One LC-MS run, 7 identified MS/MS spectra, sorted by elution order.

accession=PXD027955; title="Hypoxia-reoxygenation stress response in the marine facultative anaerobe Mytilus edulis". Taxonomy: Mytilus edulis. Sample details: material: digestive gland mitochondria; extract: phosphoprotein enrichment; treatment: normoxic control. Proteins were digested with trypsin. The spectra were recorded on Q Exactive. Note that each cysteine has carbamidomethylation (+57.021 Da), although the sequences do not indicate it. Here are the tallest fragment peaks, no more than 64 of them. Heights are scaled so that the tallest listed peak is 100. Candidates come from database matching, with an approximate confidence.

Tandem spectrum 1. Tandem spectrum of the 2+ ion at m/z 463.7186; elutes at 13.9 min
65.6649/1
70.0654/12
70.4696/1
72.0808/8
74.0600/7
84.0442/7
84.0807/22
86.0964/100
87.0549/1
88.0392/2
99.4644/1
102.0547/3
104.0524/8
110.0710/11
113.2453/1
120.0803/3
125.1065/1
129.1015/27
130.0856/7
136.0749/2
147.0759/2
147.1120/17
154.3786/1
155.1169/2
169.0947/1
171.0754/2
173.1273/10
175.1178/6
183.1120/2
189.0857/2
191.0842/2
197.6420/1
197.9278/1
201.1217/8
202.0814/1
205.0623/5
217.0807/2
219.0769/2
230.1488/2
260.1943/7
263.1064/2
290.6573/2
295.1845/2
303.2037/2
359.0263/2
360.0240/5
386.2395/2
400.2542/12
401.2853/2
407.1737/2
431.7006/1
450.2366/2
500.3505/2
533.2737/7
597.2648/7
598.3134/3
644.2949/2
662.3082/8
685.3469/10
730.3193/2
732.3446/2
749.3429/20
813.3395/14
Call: LSEM(ox)M(ox)GVK, confident
Monoisotopic mass: 925.4249 Da
Annotation:
65.6649/1 (?)
70.0654/12 (?)
70.4696/1 (?)
72.0808/8 (imm. V)
74.0600/7 (?)
84.0442/7 (imm. E-H2O)
84.0807/22 (imm. K-NH3)
86.0964/100 (imm. L/I)
87.0549/1 (?)
88.0392/2 (?)
99.4644/1 (?)
102.0547/3 (imm. E)
104.0524/8 (imm. M)
110.0710/11 (?)
113.2453/1 (?)
120.0803/3 (?)
125.1065/1 (?)
129.1015/27 (y1-H2O)
130.0856/7 (y1-NH3)
136.0749/2 (?)
147.0759/2 (?)
147.1120/17 (y1)
154.3786/1 (?)
155.1169/2 (?)
169.0947/1 (?)
171.0754/2 (?)
173.1273/10 (a2)
175.1178/6 (?)
183.1120/2 (b2-H2O)
189.0857/2 (internal-SE-CO)
191.0842/2 (?)
197.6420/1 (?)
197.9278/1 (?)
201.1217/8 (b2)
202.0814/1 (?)
205.0623/5 (internal-M(ox)G)
217.0807/2 (internal-SE)
219.0769/2 (?)
230.1488/2 (?)
260.1943/7 (?)
263.1064/2 (?)
290.6573/2 (?)
295.1845/2 (?)
303.2037/2 (y3)
359.0263/2 (?)
360.0240/5 (?)
386.2395/2 (y4-CH4SO)
400.2542/12 (?)
401.2853/2 (?)
407.1737/2 (y7^2+)
431.7006/1 (?)
450.2366/2 (y4)
500.3505/2 (?)
533.2737/7 (y5-CH4SO)
597.2648/7 (y5)
598.3134/3 (?)
644.2949/2 (?)
662.3082/8 (y6-CH4SO)
685.3469/10 (?)
730.3193/2 (?)
732.3446/2 (?)
749.3429/20 (y7-CH4SO)
813.3395/14 (y7)

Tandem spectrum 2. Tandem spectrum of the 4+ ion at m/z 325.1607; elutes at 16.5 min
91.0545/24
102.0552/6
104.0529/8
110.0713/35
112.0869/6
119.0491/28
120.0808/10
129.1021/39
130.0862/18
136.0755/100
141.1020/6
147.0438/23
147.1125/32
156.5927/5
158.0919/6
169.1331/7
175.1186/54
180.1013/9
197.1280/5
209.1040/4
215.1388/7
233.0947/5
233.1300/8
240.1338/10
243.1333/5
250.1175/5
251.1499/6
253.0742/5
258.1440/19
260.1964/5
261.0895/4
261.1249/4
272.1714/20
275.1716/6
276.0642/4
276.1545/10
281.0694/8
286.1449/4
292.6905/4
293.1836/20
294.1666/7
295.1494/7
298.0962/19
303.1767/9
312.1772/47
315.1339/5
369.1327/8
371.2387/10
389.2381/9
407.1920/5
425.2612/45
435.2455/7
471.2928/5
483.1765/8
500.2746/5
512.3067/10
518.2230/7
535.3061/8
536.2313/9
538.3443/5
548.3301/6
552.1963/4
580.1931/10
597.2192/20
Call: YCHANNIIHR, fairly confident
Monoisotopic mass: 1296.6146 Da
Annotation:
91.0545/24 (?)
102.0552/6 (?)
104.0529/8 (?)
110.0713/35 (imm. H)
112.0869/6 (imm. R-NH3)
119.0491/28 (?)
120.0808/10 (?)
129.1021/39 (?)
130.0862/18 (?)
136.0755/100 (imm. Y)
141.1020/6 (?)
147.0438/23 (?)
147.1125/32 (?)
156.5927/5 (y2^2+)
158.0919/6 (y1-NH3)
169.1331/7 (?)
175.1186/54 (y1)
180.1013/9 (?)
197.1280/5 (?)
209.1040/4 (?)
215.1388/7 (?)
233.0947/5 (?)
233.1300/8 (?)
240.1338/10 (?)
243.1333/5 (?)
250.1175/5 (?)
251.1499/6 (?)
253.0742/5 (?)
258.1440/19 (?)
260.1964/5 (?)
261.0895/4 (?)
261.1249/4 (?)
272.1714/20 (?)
275.1716/6 (?)
276.0642/4 (?)
276.1545/10 (?)
281.0694/8 (?)
286.1449/4 (?)
292.6905/4 (?)
293.1836/20 (?)
294.1666/7 (y2-H2O)
295.1494/7 (y2-NH3)
298.0962/19 (?)
303.1767/9 (?)
312.1772/47 (y2)
315.1339/5 (?)
369.1327/8 (internal-CHA)
371.2387/10 (?)
389.2381/9 (?)
407.1920/5 (?)
425.2612/45 (y3)
435.2455/7 (?)
471.2928/5 (?)
483.1765/8 (internal-CHAN)
500.2746/5 (?)
512.3067/10 (?)
518.2230/7 (?)
535.3061/8 (?)
536.2313/9 (?)
538.3443/5 (y4)
548.3301/6 (?)
552.1963/4 (?)
580.1931/10 (?)
597.2192/20 (?)

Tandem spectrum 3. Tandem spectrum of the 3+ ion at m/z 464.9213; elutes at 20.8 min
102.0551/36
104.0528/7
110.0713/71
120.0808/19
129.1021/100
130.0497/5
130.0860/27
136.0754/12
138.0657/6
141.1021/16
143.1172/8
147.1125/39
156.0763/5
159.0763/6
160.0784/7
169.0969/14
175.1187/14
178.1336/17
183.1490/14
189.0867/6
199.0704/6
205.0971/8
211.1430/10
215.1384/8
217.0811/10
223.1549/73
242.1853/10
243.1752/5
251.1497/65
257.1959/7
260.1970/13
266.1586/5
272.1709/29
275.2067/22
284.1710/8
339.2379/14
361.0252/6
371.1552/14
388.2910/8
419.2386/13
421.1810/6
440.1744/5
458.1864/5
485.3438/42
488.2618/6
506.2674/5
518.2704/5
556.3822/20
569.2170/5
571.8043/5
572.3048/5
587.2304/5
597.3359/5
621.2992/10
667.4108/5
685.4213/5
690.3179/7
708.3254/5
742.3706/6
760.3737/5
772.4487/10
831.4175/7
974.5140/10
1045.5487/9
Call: HIPASDSEAPLKK, confident
Monoisotopic mass: 1391.7409 Da
Annotation:
102.0551/36 (imm. E)
104.0528/7 (?)
110.0713/71 (imm. H)
120.0808/19 (?)
129.1021/100 (y1-H2O)
130.0497/5 (?)
130.0860/27 (y1-NH3)
136.0754/12 (?)
138.0657/6 (?)
141.1021/16 (internal-PA-CO)
143.1172/8 (?)
147.1125/39 (y1)
156.0763/5 (?)
159.0763/6 (internal-AS)
160.0784/7 (?)
169.0969/14 (internal-PA)
175.1187/14 (?)
178.1336/17 (?)
183.1490/14 (internal-IP-CO)
189.0867/6 (internal-SE-CO)
199.0704/6 (internal-SE-H2O)
205.0971/8 (?)
211.1430/10 (internal-IP)
215.1384/8 (?)
217.0811/10 (internal-SE)
223.1549/73 (a2)
242.1853/10 (internal-LK)
243.1752/5 (y4^2+)
251.1497/65 (b2)
257.1959/7 (y2-H2O)
260.1970/13 (?)
266.1586/5 (?)
272.1709/29 (?)
275.2067/22 (y2)
284.1710/8 (?)
339.2379/14 (internal-PLK)
361.0252/6 (?)
371.1552/14 (internal-PASD)
388.2910/8 (y3)
419.2386/13 (b4)
421.1810/6 (?)
440.1744/5 (?)
458.1864/5 (internal-PASDS)
485.3438/42 (y4)
488.2618/6 (b5-H2O)
506.2674/5 (b5)
518.2704/5 (?)
556.3822/20 (y5)
569.2170/5 (?)
571.8043/5 (y11^2+)
572.3048/5 (y11^2+ iso1)
587.2304/5 (internal-PASDSE)
597.3359/5 (?)
621.2992/10 (b6)
667.4108/5 (y6-H2O)
685.4213/5 (y6)
690.3179/7 (b7-H2O)
708.3254/5 (b7)
742.3706/6 (?)
760.3737/5 (?)
772.4487/10 (y7)
831.4175/7 (?)
974.5140/10 (y9)
1045.5487/9 (y10)

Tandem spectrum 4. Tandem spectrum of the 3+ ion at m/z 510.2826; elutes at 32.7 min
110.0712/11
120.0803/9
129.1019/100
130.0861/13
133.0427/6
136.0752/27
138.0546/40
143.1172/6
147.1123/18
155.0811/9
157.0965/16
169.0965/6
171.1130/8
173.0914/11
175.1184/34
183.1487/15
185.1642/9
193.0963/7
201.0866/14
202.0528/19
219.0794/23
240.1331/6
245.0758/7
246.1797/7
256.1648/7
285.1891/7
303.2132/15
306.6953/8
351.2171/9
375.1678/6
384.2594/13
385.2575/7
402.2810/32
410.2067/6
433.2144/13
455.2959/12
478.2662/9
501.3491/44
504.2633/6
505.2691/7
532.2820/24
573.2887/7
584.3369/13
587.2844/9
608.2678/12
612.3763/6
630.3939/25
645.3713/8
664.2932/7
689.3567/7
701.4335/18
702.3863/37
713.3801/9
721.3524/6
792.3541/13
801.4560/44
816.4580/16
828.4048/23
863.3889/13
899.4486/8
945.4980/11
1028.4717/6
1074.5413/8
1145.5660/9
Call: KGVVAEEDAEVVKR, confident
Monoisotopic mass: 1527.8257 Da
Annotation:
110.0712/11 (?)
120.0803/9 (?)
129.1019/100 (?)
130.0861/13 (?)
133.0427/6 (?)
136.0752/27 (?)
138.0546/40 (?)
143.1172/6 (?)
147.1123/18 (?)
155.0811/9 (?)
157.0965/16 (?)
169.0965/6 (b2-NH3)
171.1130/8 (?)
173.0914/11 (?)
175.1184/34 (y1)
183.1487/15 (?)
185.1642/9 (?)
193.0963/7 (?)
201.0866/14 (?)
202.0528/19 (?)
219.0794/23 (?)
240.1331/6 (?)
245.0758/7 (?)
246.1797/7 (?)
256.1648/7 (internal-GVV)
285.1891/7 (b3)
303.2132/15 (y2)
306.6953/8 (y5-H2O^2+)
351.2171/9 (y6^2+)
375.1678/6 (?)
384.2594/13 (b4)
385.2575/7 (y3-NH3)
402.2810/32 (y3)
410.2067/6 (?)
433.2144/13 (?)
455.2959/12 (b5)
478.2662/9 (?)
501.3491/44 (y4)
504.2633/6 (?)
505.2691/7 (?)
532.2820/24 (?)
573.2887/7 (y10^2+)
584.3369/13 (b6)
587.2844/9 (?)
608.2678/12 (?)
612.3763/6 (y5-H2O)
630.3939/25 (y5)
645.3713/8 (?)
664.2932/7 (?)
689.3567/7 (?)
701.4335/18 (y6)
702.3863/37 (?)
713.3801/9 (b7)
721.3524/6 (?)
792.3541/13 (?)
801.4560/44 (?)
816.4580/16 (y7)
828.4048/23 (b8)
863.3889/13 (?)
899.4486/8 (b9)
945.4980/11 (y8)
1028.4717/6 (b10)
1074.5413/8 (y9)
1145.5660/9 (y10)

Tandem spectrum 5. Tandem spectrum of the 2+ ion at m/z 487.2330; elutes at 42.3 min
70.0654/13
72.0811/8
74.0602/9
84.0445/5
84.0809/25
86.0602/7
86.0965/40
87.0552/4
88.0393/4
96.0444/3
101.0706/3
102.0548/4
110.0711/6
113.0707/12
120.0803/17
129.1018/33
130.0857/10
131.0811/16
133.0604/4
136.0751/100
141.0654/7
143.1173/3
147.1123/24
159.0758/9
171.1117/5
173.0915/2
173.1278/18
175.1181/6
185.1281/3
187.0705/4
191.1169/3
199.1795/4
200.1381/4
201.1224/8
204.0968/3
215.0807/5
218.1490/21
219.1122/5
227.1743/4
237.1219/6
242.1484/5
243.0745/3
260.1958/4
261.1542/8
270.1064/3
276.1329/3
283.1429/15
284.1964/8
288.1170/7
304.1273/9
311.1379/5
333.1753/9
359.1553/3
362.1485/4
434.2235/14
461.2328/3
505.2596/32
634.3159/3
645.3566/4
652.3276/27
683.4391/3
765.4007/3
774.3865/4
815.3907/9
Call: GTYFATDAK, confident
Monoisotopic mass: 972.4553 Da
Annotation:
70.0654/13 (?)
72.0811/8 (?)
74.0602/9 (imm. T)
84.0445/5 (?)
84.0809/25 (imm. K-NH3)
86.0602/7 (?)
86.0965/40 (?)
87.0552/4 (?)
88.0393/4 (imm. D)
96.0444/3 (?)
101.0706/3 (?)
102.0548/4 (?)
110.0711/6 (?)
113.0707/12 (?)
120.0803/17 (imm. F)
129.1018/33 (y1-H2O)
130.0857/10 (y1-NH3)
131.0811/16 (a2)
133.0604/4 (?)
136.0751/100 (imm. Y)
141.0654/7 (b2-H2O)
143.1173/3 (?)
147.1123/24 (y1)
159.0758/9 (b2)
171.1117/5 (?)
173.0915/2 (internal-AT)
173.1278/18 (?)
175.1181/6 (?)
185.1281/3 (?)
187.0705/4 (internal-DA)
191.1169/3 (internal-FA-CO)
199.1795/4 (?)
200.1381/4 (y2-H2O)
201.1224/8 (y2-NH3)
204.0968/3 (?)
215.0807/5 (?)
218.1490/21 (y2)
219.1122/5 (internal-FA)
227.1743/4 (?)
237.1219/6 (?)
242.1484/5 (?)
243.0745/3 (?)
260.1958/4 (?)
261.1542/8 (?)
270.1064/3 (internal-ATD-H2O)
276.1329/3 (?)
283.1429/15 (internal-YF-CO)
284.1964/8 (?)
288.1170/7 (internal-ATD)
304.1273/9 (b3-H2O)
311.1379/5 (internal-YF)
333.1753/9 (y3)
359.1553/3 (internal-ATDA)
362.1485/4 (?)
434.2235/14 (y4)
461.2328/3 (?)
505.2596/32 (y5)
634.3159/3 (y6-H2O)
645.3566/4 (?)
652.3276/27 (y6)
683.4391/3 (?)
765.4007/3 (?)
774.3865/4 (?)
815.3907/9 (y7)

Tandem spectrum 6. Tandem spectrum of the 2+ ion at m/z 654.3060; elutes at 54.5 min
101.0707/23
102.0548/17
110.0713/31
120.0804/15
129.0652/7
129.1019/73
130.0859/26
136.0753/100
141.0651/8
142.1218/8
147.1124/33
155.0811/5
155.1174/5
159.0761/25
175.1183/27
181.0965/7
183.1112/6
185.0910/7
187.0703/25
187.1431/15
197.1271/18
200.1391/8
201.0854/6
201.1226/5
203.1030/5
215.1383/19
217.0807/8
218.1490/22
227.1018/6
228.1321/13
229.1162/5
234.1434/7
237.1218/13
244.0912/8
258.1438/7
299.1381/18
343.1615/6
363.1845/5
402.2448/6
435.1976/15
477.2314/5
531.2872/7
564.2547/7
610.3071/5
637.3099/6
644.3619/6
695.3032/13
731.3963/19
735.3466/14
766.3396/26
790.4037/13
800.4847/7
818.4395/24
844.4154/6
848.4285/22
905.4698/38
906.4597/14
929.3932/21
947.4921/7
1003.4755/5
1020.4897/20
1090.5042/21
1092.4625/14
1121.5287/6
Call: GETDSSSLENIR, confident
Monoisotopic mass: 1306.6001 Da
Annotation:
101.0707/23 (?)
102.0548/17 (imm. E)
110.0713/31 (?)
120.0804/15 (?)
129.0652/7 (?)
129.1019/73 (?)
130.0859/26 (?)
136.0753/100 (?)
141.0651/8 (?)
142.1218/8 (?)
147.1124/33 (?)
155.0811/5 (?)
155.1174/5 (?)
159.0761/25 (a2)
175.1183/27 (y1)
181.0965/7 (?)
183.1112/6 (?)
185.0910/7 (?)
187.0703/25 (b2)
187.1431/15 (?)
197.1271/18 (?)
200.1391/8 (?)
201.0854/6 (?)
201.1226/5 (?)
203.1030/5 (?)
215.1383/19 (?)
217.0807/8 (?)
218.1490/22 (?)
227.1018/6 (?)
228.1321/13 (?)
229.1162/5 (?)
234.1434/7 (?)
237.1218/13 (?)
244.0912/8 (?)
258.1438/7 (?)
299.1381/18 (?)
343.1615/6 (?)
363.1845/5 (?)
402.2448/6 (y3)
435.1976/15 (?)
477.2314/5 (?)
531.2872/7 (y4)
564.2547/7 (?)
610.3071/5 (?)
637.3099/6 (?)
644.3619/6 (y5)
695.3032/13 (?)
731.3963/19 (y6)
735.3466/14 (?)
766.3396/26 (?)
790.4037/13 (?)
800.4847/7 (?)
818.4395/24 (y7)
844.4154/6 (?)
848.4285/22 (?)
905.4698/38 (y8)
906.4597/14 (?)
929.3932/21 (?)
947.4921/7 (?)
1003.4755/5 (y9-NH3)
1020.4897/20 (y9)
1090.5042/21 (?)
1092.4625/14 (?)
1121.5287/6 (y10)
Probable co-eluting peptide: LTYYAMSNSEK (2+), giving 147.11 = y1, 215.14 = b2, 363.18 = y3, 477.23 = y4, 695.30 = y6, 766.34 = y7, 929.39 = y8, 1092.46 = y9

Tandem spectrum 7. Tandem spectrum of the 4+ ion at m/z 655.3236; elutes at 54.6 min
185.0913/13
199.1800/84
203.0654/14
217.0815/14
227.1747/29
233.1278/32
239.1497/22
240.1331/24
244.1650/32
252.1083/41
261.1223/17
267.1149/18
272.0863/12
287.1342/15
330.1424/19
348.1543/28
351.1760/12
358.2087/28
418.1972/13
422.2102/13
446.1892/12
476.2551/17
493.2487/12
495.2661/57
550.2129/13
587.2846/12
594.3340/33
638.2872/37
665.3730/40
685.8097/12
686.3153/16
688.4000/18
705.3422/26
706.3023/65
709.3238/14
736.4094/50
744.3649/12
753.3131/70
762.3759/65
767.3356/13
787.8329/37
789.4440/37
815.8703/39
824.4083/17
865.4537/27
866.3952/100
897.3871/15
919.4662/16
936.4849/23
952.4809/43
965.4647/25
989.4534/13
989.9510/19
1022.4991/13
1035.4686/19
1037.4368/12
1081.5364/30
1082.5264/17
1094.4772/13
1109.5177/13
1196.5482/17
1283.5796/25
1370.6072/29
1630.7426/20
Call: ILSAQKPSYPYSSDESEAAVHNPK, confident
Monoisotopic mass: 2617.2660 Da
Annotation:
185.0913/13 (?)
199.1800/84 (a2)
203.0654/14 (?)
217.0815/14 (?)
227.1747/29 (b2)
233.1278/32 (?)
239.1497/22 (?)
240.1331/24 (?)
244.1650/32 (y2)
252.1083/41 (?)
261.1223/17 (?)
267.1149/18 (?)
272.0863/12 (?)
287.1342/15 (internal-SAQ)
330.1424/19 (internal-PSY-H2O)
348.1543/28 (internal-PSY)
351.1760/12 (internal-VHN)
358.2087/28 (y3)
418.1972/13 (?)
422.2102/13 (internal-AVHN)
446.1892/12 (?)
476.2551/17 (?)
493.2487/12 (?)
495.2661/57 (y4)
550.2129/13 (internal-PYSSD)
587.2846/12 (?)
594.3340/33 (y5)
638.2872/37 (?)
665.3730/40 (y6)
685.8097/12 (y13^2+)
686.3153/16 (y13^2+ iso1)
688.4000/18 (?)
705.3422/26 (?)
706.3023/65 (?)
709.3238/14 (?)
736.4094/50 (y7)
744.3649/12 (?)
753.3131/70 (?)
762.3759/65 (?)
767.3356/13 (y14^2+)
787.8329/37 (?)
789.4440/37 (?)
815.8703/39 (y15^2+)
824.4083/17 (?)
865.4537/27 (y8)
866.3952/100 (?)
897.3871/15 (y16^2+)
919.4662/16 (?)
936.4849/23 (?)
952.4809/43 (y9)
965.4647/25 (?)
989.4534/13 (y18^2+)
989.9510/19 (y18^2+ iso1)
1022.4991/13 (?)
1035.4686/19 (?)
1037.4368/12 (?)
1081.5364/30 (y10)
1082.5264/17 (?)
1094.4772/13 (?)
1109.5177/13 (?)
1196.5482/17 (y11)
1283.5796/25 (y12)
1370.6072/29 (y13)
1630.7426/20 (y15)
Probable co-eluting peptide: GSSDVIDYNGER (2+), giving 446.19 = b5, 638.29 = y5, 753.31 = y6, 866.40 = y7, 965.46 = y8